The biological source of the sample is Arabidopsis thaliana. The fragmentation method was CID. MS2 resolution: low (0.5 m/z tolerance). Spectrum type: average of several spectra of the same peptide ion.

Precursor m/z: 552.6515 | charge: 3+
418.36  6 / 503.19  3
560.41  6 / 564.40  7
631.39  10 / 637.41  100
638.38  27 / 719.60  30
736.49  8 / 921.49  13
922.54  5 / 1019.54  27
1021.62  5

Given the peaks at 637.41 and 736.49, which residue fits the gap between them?
For a gap of 99.08, the match is valine (V), with residue mass 99.07.

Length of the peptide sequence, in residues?
It contains 9 residues.

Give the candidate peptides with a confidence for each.
[+304.2054]-LAAAC[+57.0215]EVWK[+304.2054] - 0.99

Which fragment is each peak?
b1 418.36 | b3 560.41 | b4 631.39 | y2 637.41 | y2 isotope 638.38 | y3-NH3 719.60 | y3 736.49 | b7 1019.54